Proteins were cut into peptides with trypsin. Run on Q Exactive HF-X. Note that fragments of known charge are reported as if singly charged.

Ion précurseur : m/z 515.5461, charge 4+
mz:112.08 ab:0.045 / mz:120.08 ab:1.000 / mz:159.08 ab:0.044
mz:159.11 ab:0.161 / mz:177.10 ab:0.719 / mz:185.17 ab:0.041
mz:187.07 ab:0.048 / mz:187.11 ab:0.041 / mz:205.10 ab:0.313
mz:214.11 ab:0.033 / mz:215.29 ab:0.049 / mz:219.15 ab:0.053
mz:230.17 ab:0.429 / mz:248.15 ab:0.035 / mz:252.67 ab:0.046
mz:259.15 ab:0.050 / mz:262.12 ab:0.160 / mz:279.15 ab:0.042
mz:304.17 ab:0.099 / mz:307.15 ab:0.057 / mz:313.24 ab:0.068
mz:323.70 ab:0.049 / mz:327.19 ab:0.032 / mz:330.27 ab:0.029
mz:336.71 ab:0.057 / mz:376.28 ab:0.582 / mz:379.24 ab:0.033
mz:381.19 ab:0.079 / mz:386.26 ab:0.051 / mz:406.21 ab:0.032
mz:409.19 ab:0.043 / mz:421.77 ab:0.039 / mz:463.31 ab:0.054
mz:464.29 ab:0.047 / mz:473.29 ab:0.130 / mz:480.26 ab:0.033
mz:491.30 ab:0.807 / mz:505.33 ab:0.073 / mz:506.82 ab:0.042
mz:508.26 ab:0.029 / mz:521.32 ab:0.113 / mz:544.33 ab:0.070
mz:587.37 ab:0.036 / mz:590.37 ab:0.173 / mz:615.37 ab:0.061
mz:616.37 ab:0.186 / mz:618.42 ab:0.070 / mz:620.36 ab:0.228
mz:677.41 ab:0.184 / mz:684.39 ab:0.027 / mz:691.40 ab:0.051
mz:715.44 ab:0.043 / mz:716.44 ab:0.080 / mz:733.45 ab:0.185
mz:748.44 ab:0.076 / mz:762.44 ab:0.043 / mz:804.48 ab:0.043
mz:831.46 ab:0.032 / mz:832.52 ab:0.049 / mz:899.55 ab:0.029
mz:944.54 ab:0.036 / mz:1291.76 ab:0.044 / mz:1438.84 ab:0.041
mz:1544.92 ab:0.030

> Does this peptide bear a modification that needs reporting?
Yes, modified as follows: a TMT 6/10/11-plex tag on K8 and a TMT 6/10/11-plex tag on K15.

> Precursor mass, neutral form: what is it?
2058.155 Da. Working: subtract the proton mass 1.00728 from the m/z, then multiply by 4.

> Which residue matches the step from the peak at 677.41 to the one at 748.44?
That is a gap of 71.03, so it matches alanine (A) (residue mass 71.04).

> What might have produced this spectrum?
1. GFGFVLFK[+229.1629]DAASVDK[+229.1629]	0.99

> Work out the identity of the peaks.
m/z 120.08: immonium F
m/z 159.08: internal AS
m/z 159.11: internal SV-CO
m/z 177.10: a2
m/z 187.07: internal DA
m/z 187.11: internal SV
m/z 205.10: b2
m/z 230.17: cleaved tag
m/z 262.12: b3
m/z 304.17: internal GFV
m/z 376.28: y1
m/z 381.19: a4
m/z 409.19: b4
m/z 473.29: y2-H2O
m/z 480.26: a5
m/z 491.30: y2
m/z 505.33: internal FK[+229.1629]
m/z 508.26: b5
m/z 544.33: internal K[+229.1629]DA
m/z 590.37: y3
m/z 615.37: internal K[+229.1629]DAA
m/z 618.42: internal LFK[+229.1629]
m/z 620.36: internal FK[+229.1629]D
m/z 677.41: y4
m/z 691.40: internal FK[+229.1629]DA
m/z 733.45: internal LFK[+229.1629]D
m/z 748.44: y5
m/z 1291.76: y8
m/z 1438.84: y9

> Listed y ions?
y1, y2, y3, y4, y5, y8 and y9.